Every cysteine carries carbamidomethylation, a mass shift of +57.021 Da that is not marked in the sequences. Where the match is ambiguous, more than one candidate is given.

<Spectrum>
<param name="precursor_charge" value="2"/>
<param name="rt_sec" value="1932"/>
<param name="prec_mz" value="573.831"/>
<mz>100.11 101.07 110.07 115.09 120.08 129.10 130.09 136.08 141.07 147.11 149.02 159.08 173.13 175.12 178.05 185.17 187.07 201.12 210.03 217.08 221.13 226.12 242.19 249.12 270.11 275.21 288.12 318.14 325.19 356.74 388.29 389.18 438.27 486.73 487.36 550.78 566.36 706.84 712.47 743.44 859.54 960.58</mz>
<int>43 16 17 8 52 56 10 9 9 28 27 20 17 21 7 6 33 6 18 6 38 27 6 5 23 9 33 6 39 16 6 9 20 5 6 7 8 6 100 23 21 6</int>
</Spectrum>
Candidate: ADTFPQVLKK 99%
Monoisotopic mass: 1145.6445 Da
Explained intensity: 71%
Bond coverage: 7 of 9
Fragment ions:
imm. Q 101.07
imm. F 120.08
y1-H2O+ 129.10
y1-NH3+ 130.09
y1+ 147.11
a2+ 159.08
b2+ 187.07
int(DT) 217.08
int(TF-CO) 221.13
int(PQ) 226.12
int(LK) 242.19
int(TF) 249.12
b3-H2O+ 270.11
y2+ 275.21
b3+ 288.12
int(PQV) 325.19
y6++ 356.74
y3+ 388.29
int(PQVL) 438.27
y4+ 487.36
int(PQVLK) 566.36
y6+ 712.47
y7+ 859.54
y8+ 960.58

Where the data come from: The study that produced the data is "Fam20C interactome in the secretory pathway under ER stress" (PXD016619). The specimen is from Homo sapiens. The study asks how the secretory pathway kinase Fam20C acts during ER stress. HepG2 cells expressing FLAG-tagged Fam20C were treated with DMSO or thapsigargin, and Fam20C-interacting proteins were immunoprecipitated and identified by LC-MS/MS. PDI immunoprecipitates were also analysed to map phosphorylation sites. Sample details: strain: HepG2; material: cells; genotype: FLAG-tagged Fam20C overexpression; extract: anti-FLAG immunoprecipitation, in-gel digest. Protein cleavage by trypsin. The mass spectrometer used was Q Exactive, with HCD as the fragmentation method.